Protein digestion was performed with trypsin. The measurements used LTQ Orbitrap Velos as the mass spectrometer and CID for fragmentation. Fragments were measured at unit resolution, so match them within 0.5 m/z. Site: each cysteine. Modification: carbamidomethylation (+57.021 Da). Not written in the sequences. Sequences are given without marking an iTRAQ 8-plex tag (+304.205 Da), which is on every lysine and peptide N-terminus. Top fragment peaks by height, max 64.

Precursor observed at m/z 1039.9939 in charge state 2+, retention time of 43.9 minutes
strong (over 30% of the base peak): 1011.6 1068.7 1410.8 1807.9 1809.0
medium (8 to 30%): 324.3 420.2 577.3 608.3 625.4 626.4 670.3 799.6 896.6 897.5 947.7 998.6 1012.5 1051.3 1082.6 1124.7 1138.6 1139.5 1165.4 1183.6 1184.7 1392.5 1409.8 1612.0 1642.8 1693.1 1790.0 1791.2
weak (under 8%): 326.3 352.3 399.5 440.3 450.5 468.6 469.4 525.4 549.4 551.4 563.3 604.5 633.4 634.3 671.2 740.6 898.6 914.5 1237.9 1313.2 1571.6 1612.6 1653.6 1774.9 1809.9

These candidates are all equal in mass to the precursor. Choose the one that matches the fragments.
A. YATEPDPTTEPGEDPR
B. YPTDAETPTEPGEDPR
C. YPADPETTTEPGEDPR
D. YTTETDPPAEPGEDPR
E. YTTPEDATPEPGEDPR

E - YTTPEDATPEPGEDPR.

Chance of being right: 99%
Identified fragments: {"1068.7": "y10", "468.6": "b1", "1011.6": "b6", "1082.6": "b7", "1807.9": "b14", "551.4": "b2-H2O", "1790.0": "b14-H2O", "440.3": "a1", "670.3": "y6 or b3", "896.6": "b5 or y8", "1183.6": "y11 or b8", "1409.8": "b10 or y13", "1012.5": "b6 isotope", "1791.2": "b14-H2O isotope", "1809.0": "b14 isotope"}